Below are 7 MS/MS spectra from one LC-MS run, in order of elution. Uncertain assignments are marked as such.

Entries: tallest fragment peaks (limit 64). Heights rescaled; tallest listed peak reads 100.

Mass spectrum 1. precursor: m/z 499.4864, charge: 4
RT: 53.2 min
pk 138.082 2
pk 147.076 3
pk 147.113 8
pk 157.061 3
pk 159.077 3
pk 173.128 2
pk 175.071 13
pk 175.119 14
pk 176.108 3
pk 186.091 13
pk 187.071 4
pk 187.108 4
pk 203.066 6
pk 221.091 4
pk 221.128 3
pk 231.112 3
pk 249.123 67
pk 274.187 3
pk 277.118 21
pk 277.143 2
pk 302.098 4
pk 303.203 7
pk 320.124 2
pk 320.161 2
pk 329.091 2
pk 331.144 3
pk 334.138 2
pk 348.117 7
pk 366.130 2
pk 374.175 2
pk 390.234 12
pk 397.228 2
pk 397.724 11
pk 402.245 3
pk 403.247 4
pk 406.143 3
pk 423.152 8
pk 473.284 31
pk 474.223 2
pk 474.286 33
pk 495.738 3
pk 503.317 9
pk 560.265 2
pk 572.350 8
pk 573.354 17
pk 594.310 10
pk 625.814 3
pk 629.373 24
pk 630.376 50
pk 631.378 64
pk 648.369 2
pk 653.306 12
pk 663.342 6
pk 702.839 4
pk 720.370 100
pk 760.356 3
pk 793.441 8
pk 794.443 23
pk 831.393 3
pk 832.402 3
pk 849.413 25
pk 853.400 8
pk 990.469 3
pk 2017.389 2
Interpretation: SSIGEDVSVEHMQPNAHR at M+2
Chance of being right: 0.90
Alternatives: none in contention
Elemental formula: C81H129N27O30S; Monoisotopic mass: 1991.9119 Da; Cleavages seen: 8 of 17; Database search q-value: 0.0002; Measured neutral mass: 1993.916 Da (M+2 peak); Order not shown by the fragments: I3-E5, S8-V9, H11-Q13, P14-H17
Peak labels:
pk 138.082 2 [?]
pk 147.076 3 [a2]
pk 147.113 8 [?]
pk 157.061 3 [b2-H2O]
pk 159.077 3 [?]
pk 173.128 2 [?]
pk 175.071 13 [b2]
pk 175.119 14 [y1]
pk 176.108 3 [?]
pk 186.091 13 [?]
pk 187.071 4 [?]
pk 187.108 4 [?]
pk 203.066 6 [?]
pk 221.091 4 [?]
pk 221.128 3 [?]
pk 231.112 3 [?]
pk 249.123 67 [?]
pk 274.187 3 [?]
pk 277.118 21 [?]
pk 277.143 2 [?]
pk 302.098 4 [?]
pk 303.203 7 [?]
pk 320.124 2 [?]
pk 320.161 2 [?]
pk 329.091 2 [?]
pk 331.144 3 [?]
pk 334.138 2 [?]
pk 348.117 7 [?]
pk 366.130 2 [?]
pk 374.175 2 [?]
pk 390.234 12 [?]
pk 397.228 2 [?]
pk 397.724 11 [?]
pk 402.245 3 [?]
pk 403.247 4 [?]
pk 406.143 3 [?]
pk 423.152 8 [?]
pk 473.284 31 [?]
pk 474.223 2 [b5]
pk 474.286 33 [?]
pk 495.738 3 [y8^2]
pk 503.317 9 [?]
pk 560.265 2 [y9^2]
pk 572.350 8 [?]
pk 573.354 17 [?]
pk 594.310 10 [y5]
pk 625.814 3 [?]
pk 629.373 24 [?]
pk 630.376 50 [?]
pk 631.378 64 [?]
pk 648.369 2 [?]
pk 653.306 12 [y11^2]
pk 663.342 6 [?]
pk 702.839 4 [y12^2]
pk 720.370 100 [?]
pk 760.356 3 [y13^2]
pk 793.441 8 [?]
pk 794.443 23 [?]
pk 831.393 3 [?]
pk 832.402 3 [?]
pk 849.413 25 [?]
pk 853.400 8 [?]
pk 990.469 3 [y8]
pk 2017.389 2 [?]

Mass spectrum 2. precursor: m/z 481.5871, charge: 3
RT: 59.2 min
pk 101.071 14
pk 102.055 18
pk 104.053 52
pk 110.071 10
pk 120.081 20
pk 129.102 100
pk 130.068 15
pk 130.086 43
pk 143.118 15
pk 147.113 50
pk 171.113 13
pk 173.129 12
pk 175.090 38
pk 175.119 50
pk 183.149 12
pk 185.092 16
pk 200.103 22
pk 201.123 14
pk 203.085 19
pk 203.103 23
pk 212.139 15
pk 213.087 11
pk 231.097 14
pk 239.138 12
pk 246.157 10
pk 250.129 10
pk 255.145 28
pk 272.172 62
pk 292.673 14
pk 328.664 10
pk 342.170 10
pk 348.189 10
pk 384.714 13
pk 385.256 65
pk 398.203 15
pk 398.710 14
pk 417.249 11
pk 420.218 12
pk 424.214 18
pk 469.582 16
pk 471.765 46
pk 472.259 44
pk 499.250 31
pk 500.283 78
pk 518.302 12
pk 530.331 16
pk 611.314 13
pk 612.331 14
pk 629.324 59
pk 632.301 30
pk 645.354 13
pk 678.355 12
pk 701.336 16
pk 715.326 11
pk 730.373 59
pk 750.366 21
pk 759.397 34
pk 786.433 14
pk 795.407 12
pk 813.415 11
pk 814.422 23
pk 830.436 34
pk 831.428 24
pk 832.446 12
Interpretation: [+26.0157]-TKQDLTTEDIPR
Chance of being right: 0.80
Alternatives: none in contention
Measured neutral mass: 1441.739 Da
Peak labels:
pk 101.071 14 [immonium Q]
pk 102.055 18 [immonium E]
pk 104.053 52 [?]
pk 110.071 10 [?]
pk 120.081 20 [?]
pk 129.102 100 [?]
pk 130.068 15 [?]
pk 130.086 43 [?]
pk 143.118 15 [?]
pk 147.113 50 [?]
pk 171.113 13 [?]
pk 173.129 12 [?]
pk 175.090 38 [?]
pk 175.119 50 [y1]
pk 183.149 12 [?]
pk 185.092 16 [?]
pk 200.103 22 [?]
pk 201.123 14 [?]
pk 203.085 19 [?]
pk 203.103 23 [?]
pk 212.139 15 [?]
pk 213.087 11 [?]
pk 231.097 14 [?]
pk 239.138 12 [b2-NH3]
pk 246.157 10 [?]
pk 250.129 10 [b4^2]
pk 255.145 28 [y2-NH3]
pk 272.172 62 [y2]
pk 292.673 14 [?]
pk 328.664 10 [?]
pk 342.170 10 [?]
pk 348.189 10 [b6-H2O^2]
pk 384.714 13 [?]
pk 385.256 65 [y3]
pk 398.203 15 [?]
pk 398.710 14 [b7-H2O^2]
pk 417.249 11 [?]
pk 420.218 12 [?]
pk 424.214 18 [?]
pk 469.582 16 [?]
pk 471.765 46 [?]
pk 472.259 44 [?]
pk 499.250 31 [b4]
pk 500.283 78 [y4]
pk 518.302 12 [?]
pk 530.331 16 [?]
pk 611.314 13 [y5-H2O]
pk 612.331 14 [b5]
pk 629.324 59 [y5]
pk 632.301 30 [?]
pk 645.354 13 [?]
pk 678.355 12 [?]
pk 701.336 16 [?]
pk 715.326 11 [?]
pk 730.373 59 [y6]
pk 750.366 21 [?]
pk 759.397 34 [?]
pk 786.433 14 [?]
pk 795.407 12 [?]
pk 813.415 11 [y7-H2O]
pk 814.422 23 [?]
pk 830.436 34 [?]
pk 831.428 24 [y7]
pk 832.446 12 [?]

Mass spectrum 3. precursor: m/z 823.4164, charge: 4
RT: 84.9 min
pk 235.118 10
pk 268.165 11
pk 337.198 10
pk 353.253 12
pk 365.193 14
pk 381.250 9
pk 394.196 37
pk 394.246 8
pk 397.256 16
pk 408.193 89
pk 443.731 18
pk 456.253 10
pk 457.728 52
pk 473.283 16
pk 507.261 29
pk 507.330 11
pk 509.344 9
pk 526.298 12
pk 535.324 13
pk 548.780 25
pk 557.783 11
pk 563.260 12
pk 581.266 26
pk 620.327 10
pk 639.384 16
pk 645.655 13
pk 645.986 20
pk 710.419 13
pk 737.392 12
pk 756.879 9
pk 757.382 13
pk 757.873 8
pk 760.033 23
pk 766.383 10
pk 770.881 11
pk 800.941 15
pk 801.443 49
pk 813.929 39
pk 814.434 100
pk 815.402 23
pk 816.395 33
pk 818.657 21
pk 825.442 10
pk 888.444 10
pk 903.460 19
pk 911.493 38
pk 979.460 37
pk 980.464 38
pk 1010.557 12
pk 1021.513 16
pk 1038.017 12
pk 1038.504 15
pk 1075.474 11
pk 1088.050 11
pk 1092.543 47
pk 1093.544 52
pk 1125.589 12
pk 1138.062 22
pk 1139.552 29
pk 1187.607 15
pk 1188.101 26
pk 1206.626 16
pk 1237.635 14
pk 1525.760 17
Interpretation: GAVHSEPHVVTVNGQHLGDVEDVSNAIEHLK at M+3
Chance of being right: 0.85
Alternatives: GAVHSEPHVVTVN[+0.9840]GQHLGDVEDVSNAIEHLK at M+2, 0.15
Either deamidation, or the instrument picked a heavier isotope.
Elemental formula: C141H223N43O48; Monoisotopic mass: 3286.6331 Da; Cleavages seen: 17 of 30; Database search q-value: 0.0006; Protein: VWFA domain-containing protein (NEMVEDRAFT_v1g225879, A8DW18); Measured neutral mass: 3289.636 Da (M+3 peak); Order not shown by the fragments: G1-H4, S5-E6, P7-H8, N13-Q15, H16-L17, G18-D19, V20-E21, S24-N25, H29-K31
Peak labels (best match):
pk 235.118 10 [internal PH]
pk 268.165 11 [?]
pk 337.198 10 [a4]
pk 353.253 12 [?]
pk 365.193 14 [b4]
pk 381.250 9 [?]
pk 394.196 37 [?]
pk 394.246 8 [?]
pk 397.256 16 [y3]
pk 408.193 89 [b8^2]
pk 443.731 18 [?]
pk 456.253 10 [y8^2]
pk 457.728 52 [b9^2]
pk 473.283 16 [?]
pk 507.261 29 [b10^2]
pk 507.330 11 [?]
pk 509.344 9 [?]
pk 526.298 12 [y4]
pk 535.324 13 [?]
pk 548.780 25 [b11-H2O^2]
pk 557.783 11 [b11^2]
pk 563.260 12 [b6-H2O]
pk 581.266 26 [b6]
pk 620.327 10 [?]
pk 639.384 16 [y5]
pk 645.655 13 [b19^3]
pk 645.986 20 [b19^3 M+1]
pk 710.419 13 [y6]
pk 737.392 12 [?]
pk 756.879 9 [b15^2]
pk 757.382 13 [b15^2 M+1]
pk 757.873 8 [?]
pk 760.033 23 [b22^3]
pk 766.383 10 [?]
pk 770.881 11 [?]
pk 800.941 15 [?]
pk 801.443 49 [?]
pk 813.929 39 [?]
pk 814.434 100 [?]
pk 815.402 23 [?]
pk 816.395 33 [b16-H2O^2]
pk 818.657 21 [?]
pk 825.442 10 [?]
pk 888.444 10 [y16^2]
pk 903.460 19 [?]
pk 911.493 38 [y8]
pk 979.460 37 [?]
pk 980.464 38 [?]
pk 1010.557 12 [y9]
pk 1021.513 16 [?]
pk 1038.017 12 [y19^2]
pk 1038.504 15 [?]
pk 1075.474 11 [?]
pk 1088.050 11 [?]
pk 1092.543 47 [?]
pk 1093.544 52 [?]
pk 1125.589 12 [y10]
pk 1138.062 22 [y21^2]
pk 1139.552 29 [b22^2]
pk 1187.607 15 [y22^2]
pk 1188.101 26 [y22^2 M+1]
pk 1206.626 16 [?]
pk 1237.635 14 [?]
pk 1525.760 17 [y14]

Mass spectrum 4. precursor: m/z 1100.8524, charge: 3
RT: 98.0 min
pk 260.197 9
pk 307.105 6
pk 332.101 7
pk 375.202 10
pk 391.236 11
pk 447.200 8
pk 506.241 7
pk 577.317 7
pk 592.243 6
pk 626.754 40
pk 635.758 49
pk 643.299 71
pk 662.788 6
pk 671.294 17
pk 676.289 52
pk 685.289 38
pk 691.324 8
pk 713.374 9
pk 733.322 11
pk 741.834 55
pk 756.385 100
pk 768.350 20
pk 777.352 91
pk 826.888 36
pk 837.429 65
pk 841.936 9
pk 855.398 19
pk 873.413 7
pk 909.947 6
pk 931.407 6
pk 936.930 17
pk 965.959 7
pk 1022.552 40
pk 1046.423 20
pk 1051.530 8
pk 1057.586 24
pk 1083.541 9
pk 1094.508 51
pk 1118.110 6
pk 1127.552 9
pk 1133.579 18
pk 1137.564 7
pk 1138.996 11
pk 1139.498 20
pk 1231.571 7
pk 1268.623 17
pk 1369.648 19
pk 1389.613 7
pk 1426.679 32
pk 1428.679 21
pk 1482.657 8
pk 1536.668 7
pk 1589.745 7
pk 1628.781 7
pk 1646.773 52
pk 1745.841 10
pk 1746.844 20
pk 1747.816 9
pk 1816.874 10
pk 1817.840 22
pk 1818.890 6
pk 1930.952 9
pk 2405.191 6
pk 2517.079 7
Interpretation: C[+57.0215]GNKNEDLDHSVLAVGYGTMDGKPYWMIK at M+2
Chance of being right: 0.99
Alternatives: none in contention
Elemental formula: C144H220N38O45S3; Monoisotopic mass: 3297.5257 Da; Cleavages seen: 19 of 28; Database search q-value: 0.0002; Protein: Counting factor associated protein D (NEMVEDRAFT_v1g185623, A7S4P4); Measured neutral mass: 3299.535 Da (M+2 peak); Order not shown by the fragments: C1-N3, K4-L8, G22-K23, P24-Y25, I28-K29
Peak labels:
pk 260.197 9 [y2]
pk 307.105 6 [?]
pk 332.101 7 [b3]
pk 375.202 10 [?]
pk 391.236 11 [y3]
pk 447.200 8 [internal PYW]
pk 506.241 7 [?]
pk 577.317 7 [y4]
pk 592.243 6 [b10^2]
pk 626.754 40 [b11-H2O^2]
pk 635.758 49 [b11^2]
pk 643.299 71 [?]
pk 662.788 6 [?]
pk 671.294 17 [?]
pk 676.289 52 [b12-H2O^2]
pk 685.289 38 [b12^2]
pk 691.324 8 [internal PYWMI]
pk 713.374 9 [?]
pk 733.322 11 [b13-NH3^2]
pk 741.834 55 [b13^2]
pk 756.385 100 [?]
pk 768.350 20 [b14-H2O^2]
pk 777.352 91 [b14^2]
pk 826.888 36 [b15^2]
pk 837.429 65 [y6]
pk 841.936 9 [?]
pk 855.398 19 [b16^2]
pk 873.413 7 [y15^2]
pk 909.947 6 [?]
pk 931.407 6 [b8]
pk 936.930 17 [b17^2]
pk 965.959 7 [?]
pk 1022.552 40 [y8]
pk 1046.423 20 [b9]
pk 1051.530 8 [?]
pk 1057.586 24 [?]
pk 1083.541 9 [?]
pk 1094.508 51 [parent-NH3^3]
pk 1118.110 6 [?]
pk 1127.552 9 [?]
pk 1133.579 18 [?]
pk 1137.564 7 [y9]
pk 1138.996 11 [b21^2]
pk 1139.498 20 [b21^2 M+1]
pk 1231.571 7 [b23^2]
pk 1268.623 17 [y10]
pk 1369.648 19 [y11]
pk 1389.613 7 [?]
pk 1426.679 32 [y12]
pk 1428.679 21 [?]
pk 1482.657 8 [b13]
pk 1536.668 7 [b14-NH3]
pk 1589.745 7 [y13]
pk 1628.781 7 [y14-H2O]
pk 1646.773 52 [y14]
pk 1745.841 10 [y15]
pk 1746.844 20 [y15 M+1]
pk 1747.816 9 [?]
pk 1816.874 10 [y16]
pk 1817.840 22 [?]
pk 1818.890 6 [?]
pk 1930.952 9 [?]
pk 2405.191 6 [?]
pk 2517.079 7 [?]

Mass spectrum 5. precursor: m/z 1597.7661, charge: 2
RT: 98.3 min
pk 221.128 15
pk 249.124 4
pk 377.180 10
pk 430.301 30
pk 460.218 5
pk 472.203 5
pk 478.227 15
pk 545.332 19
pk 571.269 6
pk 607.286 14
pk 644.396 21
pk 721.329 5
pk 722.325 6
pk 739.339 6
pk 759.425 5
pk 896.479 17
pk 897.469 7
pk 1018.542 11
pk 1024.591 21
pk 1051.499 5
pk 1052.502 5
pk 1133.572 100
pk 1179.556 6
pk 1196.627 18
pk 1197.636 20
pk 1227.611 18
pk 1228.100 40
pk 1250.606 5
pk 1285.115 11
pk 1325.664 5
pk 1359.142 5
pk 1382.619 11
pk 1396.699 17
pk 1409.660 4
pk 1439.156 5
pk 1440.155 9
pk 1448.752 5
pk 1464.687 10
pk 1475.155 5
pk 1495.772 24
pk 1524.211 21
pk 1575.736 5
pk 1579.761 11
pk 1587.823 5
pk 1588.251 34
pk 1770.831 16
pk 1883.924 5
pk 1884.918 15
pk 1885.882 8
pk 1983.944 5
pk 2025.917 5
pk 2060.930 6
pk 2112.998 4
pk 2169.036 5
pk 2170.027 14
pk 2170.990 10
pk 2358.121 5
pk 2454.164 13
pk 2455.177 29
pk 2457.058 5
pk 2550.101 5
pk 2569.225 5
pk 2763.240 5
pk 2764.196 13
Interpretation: TFQTFNPSTGEVIC[+57.0215]DVAEGDKHDVDIAVK at M+2
Chance of being right: 0.95
Alternatives: none in contention
Elemental formula: C138H214N36O49S; Monoisotopic mass: 3191.5081 Da; Cleavages seen: 17 of 28; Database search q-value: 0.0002; Protein: Aldehyde dehydrogenase domain-containing protein (NEMVEDRAFT_v1g179476, A7RLS5); Measured neutral mass: 3193.518 Da (M+2 peak); Order not shown by the fragments: T1-F2, F5-N6, P7-T9, G10-V12, C14-D15, G19-D20, I26-K29
Peak labels:
pk 221.128 15 [a2]
pk 249.124 4 [b2]
pk 377.180 10 [b3]
pk 430.301 30 [y4]
pk 460.218 5 [b4-H2O]
pk 472.203 5 [internal PSTGE]
pk 478.227 15 [b4]
pk 545.332 19 [y5]
pk 571.269 6 [internal PSTGEV]
pk 607.286 14 [b5-H2O]
pk 644.396 21 [y6]
pk 721.329 5 [b6-H2O]
pk 722.325 6 [b6-NH3]
pk 739.339 6 [b6]
pk 759.425 5 [y7]
pk 896.479 17 [y8]
pk 897.469 7 [?]
pk 1018.542 11 [?]
pk 1024.591 21 [y9]
pk 1051.499 5 [?]
pk 1052.502 5 [?]
pk 1133.572 100 [?]
pk 1179.556 6 [?]
pk 1196.627 18 [y11]
pk 1197.636 20 [y11 M+1]
pk 1227.611 18 [y23^2]
pk 1228.100 40 [?]
pk 1250.606 5 [?]
pk 1285.115 11 [?]
pk 1325.664 5 [y12]
pk 1359.142 5 [?]
pk 1382.619 11 [?]
pk 1396.699 17 [y13]
pk 1409.660 4 [?]
pk 1439.156 5 [?]
pk 1440.155 9 [?]
pk 1448.752 5 [?]
pk 1464.687 10 [?]
pk 1475.155 5 [?]
pk 1495.772 24 [y14]
pk 1524.211 21 [?]
pk 1575.736 5 [?]
pk 1579.761 11 [?]
pk 1587.823 5 [?]
pk 1588.251 34 [parent-NH3^2]
pk 1770.831 16 [y16]
pk 1883.924 5 [y17]
pk 1884.918 15 [y17 M+1]
pk 1885.882 8 [?]
pk 1983.944 5 [?]
pk 2025.917 5 [?]
pk 2060.930 6 [?]
pk 2112.998 4 [?]
pk 2169.036 5 [y20]
pk 2170.027 14 [y20 M+1]
pk 2170.990 10 [?]
pk 2358.121 5 [?]
pk 2454.164 13 [y23]
pk 2455.177 29 [y23 M+1]
pk 2457.058 5 [?]
pk 2550.101 5 [?]
pk 2569.225 5 [?]
pk 2763.240 5 [b25]
pk 2764.196 13 [?]

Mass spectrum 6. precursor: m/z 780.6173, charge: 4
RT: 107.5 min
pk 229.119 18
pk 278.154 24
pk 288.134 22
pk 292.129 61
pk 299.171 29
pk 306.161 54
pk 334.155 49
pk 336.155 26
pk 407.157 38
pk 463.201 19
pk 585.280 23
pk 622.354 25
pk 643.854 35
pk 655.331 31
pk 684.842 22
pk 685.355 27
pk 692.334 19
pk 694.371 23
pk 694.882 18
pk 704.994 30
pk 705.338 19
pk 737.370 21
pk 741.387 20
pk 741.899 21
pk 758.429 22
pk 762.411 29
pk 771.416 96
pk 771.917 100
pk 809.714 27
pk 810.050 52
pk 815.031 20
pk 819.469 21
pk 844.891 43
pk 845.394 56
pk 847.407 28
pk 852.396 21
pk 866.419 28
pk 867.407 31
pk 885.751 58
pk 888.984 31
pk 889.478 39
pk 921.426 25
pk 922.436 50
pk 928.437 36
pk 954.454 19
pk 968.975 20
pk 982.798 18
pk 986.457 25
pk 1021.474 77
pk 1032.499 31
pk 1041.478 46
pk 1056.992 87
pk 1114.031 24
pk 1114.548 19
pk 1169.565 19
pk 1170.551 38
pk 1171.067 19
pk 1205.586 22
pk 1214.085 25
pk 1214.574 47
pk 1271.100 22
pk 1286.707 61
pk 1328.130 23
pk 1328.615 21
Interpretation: TAYQDLSNLAAEC[+57.0215]EKDLSDKEDYIQAK at M+1
Chance of being right: 0.85
Alternatives: TAYQDLSN[+0.9840]LAAEC[+57.0215]EKDLSDKEDYIQAK, 0.10
Either deamidation, or the instrument picked a heavier isotope.
Elemental formula: C132H208N34O51S; Monoisotopic mass: 3117.4448 Da; Cleavages seen: 13 of 26; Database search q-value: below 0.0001; Protein: Tubulin-specific chaperone A (NEMVEDRAFT_v1g184658, A7S1Y3); Measured neutral mass: 3118.440 Da (M+1 peak); Order not shown by the fragments: T1-A2, N8-L9, A11-E12, C13-D16, L17-K20, Y23-K27
Peak labels (best match):
pk 229.119 18 [?]
pk 278.154 24 [?]
pk 288.134 22 [?]
pk 292.129 61 [?]
pk 299.171 29 [internal NLA]
pk 306.161 54 [?]
pk 334.155 49 [?]
pk 336.155 26 [b3]
pk 407.157 38 [internal YQD]
pk 463.201 19 [?]
pk 585.280 23 [?]
pk 622.354 25 [y5]
pk 643.854 35 [?]
pk 655.331 31 [y11^2]
pk 684.842 22 [?]
pk 685.355 27 [?]
pk 692.334 19 [b6]
pk 694.371 23 [?]
pk 694.882 18 [?]
pk 704.994 30 [y18^3]
pk 705.338 19 [?]
pk 737.370 21 [y6]
pk 741.387 20 [?]
pk 741.899 21 [?]
pk 758.429 22 [?]
pk 762.411 29 [?]
pk 771.416 96 [?]
pk 771.917 100 [?]
pk 809.714 27 [y21^3]
pk 810.050 52 [y21^3 M+1]
pk 815.031 20 [?]
pk 819.469 21 [?]
pk 844.891 43 [?]
pk 845.394 56 [?]
pk 847.407 28 [y22^3]
pk 852.396 21 [?]
pk 866.419 28 [y7]
pk 867.407 31 [?]
pk 885.751 58 [y23^3]
pk 888.984 31 [?]
pk 889.478 39 [?]
pk 921.426 25 [y15^2]
pk 922.436 50 [?]
pk 928.437 36 [y24^3]
pk 954.454 19 [?]
pk 968.975 20 [?]
pk 982.798 18 [y25^3]
pk 986.457 25 [?]
pk 1021.474 77 [y17^2]
pk 1032.499 31 [?]
pk 1041.478 46 [?]
pk 1056.992 87 [y18^2]
pk 1114.031 24 [?]
pk 1114.548 19 [?]
pk 1169.565 19 [?]
pk 1170.551 38 [y20^2]
pk 1171.067 19 [?]
pk 1205.586 22 [?]
pk 1214.085 25 [y21^2]
pk 1214.574 47 [?]
pk 1271.100 22 [?]
pk 1286.707 61 [?]
pk 1328.130 23 [y23^2]
pk 1328.615 21 [?]

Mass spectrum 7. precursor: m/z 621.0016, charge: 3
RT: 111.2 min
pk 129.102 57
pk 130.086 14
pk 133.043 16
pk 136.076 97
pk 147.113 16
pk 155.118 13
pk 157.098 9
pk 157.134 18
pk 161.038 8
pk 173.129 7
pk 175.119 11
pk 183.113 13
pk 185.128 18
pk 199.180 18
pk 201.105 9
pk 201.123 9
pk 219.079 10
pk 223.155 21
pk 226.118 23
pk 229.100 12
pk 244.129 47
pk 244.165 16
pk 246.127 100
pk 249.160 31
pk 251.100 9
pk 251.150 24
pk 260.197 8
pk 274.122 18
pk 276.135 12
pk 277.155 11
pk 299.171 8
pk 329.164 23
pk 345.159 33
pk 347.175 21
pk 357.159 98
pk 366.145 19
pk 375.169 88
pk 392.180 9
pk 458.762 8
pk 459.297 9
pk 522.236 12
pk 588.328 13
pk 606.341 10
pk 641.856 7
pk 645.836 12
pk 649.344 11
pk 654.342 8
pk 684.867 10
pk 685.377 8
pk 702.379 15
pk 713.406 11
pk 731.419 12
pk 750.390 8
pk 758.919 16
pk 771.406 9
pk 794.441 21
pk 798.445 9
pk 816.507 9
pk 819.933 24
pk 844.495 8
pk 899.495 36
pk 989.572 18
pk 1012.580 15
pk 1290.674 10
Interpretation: unknown
Measured neutral mass: 1859.983 Da

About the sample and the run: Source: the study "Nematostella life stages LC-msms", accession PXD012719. Organism: Nematostella vectensis. Digestion protease: trypsin. Mass spectrometer Q Exactive, fragmentation HCD.